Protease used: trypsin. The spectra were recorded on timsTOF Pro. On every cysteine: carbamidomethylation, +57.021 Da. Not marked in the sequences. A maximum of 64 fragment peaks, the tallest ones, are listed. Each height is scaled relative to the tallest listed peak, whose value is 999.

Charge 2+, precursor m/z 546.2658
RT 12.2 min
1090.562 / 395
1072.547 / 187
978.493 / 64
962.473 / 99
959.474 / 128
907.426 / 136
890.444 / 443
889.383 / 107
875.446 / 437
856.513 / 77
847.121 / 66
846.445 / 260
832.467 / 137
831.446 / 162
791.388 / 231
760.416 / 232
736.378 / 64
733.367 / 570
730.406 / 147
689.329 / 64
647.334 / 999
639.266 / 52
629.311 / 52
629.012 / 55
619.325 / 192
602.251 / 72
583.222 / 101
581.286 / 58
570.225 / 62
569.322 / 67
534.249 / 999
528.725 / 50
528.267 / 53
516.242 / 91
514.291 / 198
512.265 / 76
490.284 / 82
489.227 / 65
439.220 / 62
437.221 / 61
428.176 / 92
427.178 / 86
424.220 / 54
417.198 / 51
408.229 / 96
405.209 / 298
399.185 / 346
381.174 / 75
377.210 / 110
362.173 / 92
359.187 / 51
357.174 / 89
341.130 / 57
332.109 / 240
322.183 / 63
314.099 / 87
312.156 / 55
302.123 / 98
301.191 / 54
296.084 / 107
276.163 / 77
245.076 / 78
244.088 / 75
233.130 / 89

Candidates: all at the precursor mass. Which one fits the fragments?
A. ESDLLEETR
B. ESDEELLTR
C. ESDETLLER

A - ESDLLEETR.

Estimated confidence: confident, 99%
Assignments:
276.163 → y2
405.209 → y3
534.249 → y4
647.334 → y5
760.416 → y6
875.446 → y7
962.473 → y8
332.109 → b3
516.242 → y4-H2O
314.099 → b3-H2O
427.178 → b4-H2O